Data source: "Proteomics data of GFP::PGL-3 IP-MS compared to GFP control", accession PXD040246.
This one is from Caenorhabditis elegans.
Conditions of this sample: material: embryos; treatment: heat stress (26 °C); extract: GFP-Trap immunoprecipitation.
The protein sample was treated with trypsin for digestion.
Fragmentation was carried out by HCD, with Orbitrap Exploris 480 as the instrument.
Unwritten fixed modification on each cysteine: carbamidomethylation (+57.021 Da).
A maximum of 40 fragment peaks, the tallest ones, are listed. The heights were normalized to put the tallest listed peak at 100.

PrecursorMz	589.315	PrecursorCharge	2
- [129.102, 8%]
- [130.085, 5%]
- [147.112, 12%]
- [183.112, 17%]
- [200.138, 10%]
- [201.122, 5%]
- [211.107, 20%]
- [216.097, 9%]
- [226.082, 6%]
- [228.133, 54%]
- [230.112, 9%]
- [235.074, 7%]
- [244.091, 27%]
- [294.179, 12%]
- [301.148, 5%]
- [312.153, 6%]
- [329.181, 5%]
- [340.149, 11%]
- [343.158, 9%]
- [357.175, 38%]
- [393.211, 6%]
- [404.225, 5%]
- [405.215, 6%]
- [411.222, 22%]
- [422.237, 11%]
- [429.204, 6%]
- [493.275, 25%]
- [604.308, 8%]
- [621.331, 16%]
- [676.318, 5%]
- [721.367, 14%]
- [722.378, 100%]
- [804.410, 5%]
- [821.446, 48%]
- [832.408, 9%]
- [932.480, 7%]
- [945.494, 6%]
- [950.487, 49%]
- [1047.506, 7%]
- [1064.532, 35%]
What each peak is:
147.112: y(1) +K
294.179: y(2) +F
422.237: y(3) +Q
493.275: y(4) +A
621.331: y(5) +Q
722.378: y(6) +T
821.446: y(7) +V
411.222: y(7)^2
950.487: y(8) +E
1064.532: y(9) +N
228.133: b(2) +IN
357.175: b(3) +E
129.102: y(1)-H2O
130.085: y(1)-NH3
404.225: y(3)-H2O
405.215: y(3)-NH3
604.308: y(5)-NH3
932.480: y(8)-H2O
1047.506: y(9)-NH3
211.107: b(2)-NH3
340.149: b(3)-NH3
200.138: a(2)
329.181: a(3)
183.112: internal-VT-H2O
201.122: internal-VT
216.097: internal-NE-CO
226.082: internal-NE-H2O
230.112: internal-TQ
244.091: internal-NE
301.148: internal-TQA
343.158: internal-NEV
429.204: internal-TQAQ
Possible peptides:
1. INEVTQAQFK [0.99]
Calculated mass: 1176.6139 Da | Matched intensity: 91% | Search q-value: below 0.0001 | Protein: Ectopic P granules protein 2 (epg-2, Q95XR4) | Location: 570-579 | Species: Caenorhabditis elegans | Measured neutral mass: 1176.615 Da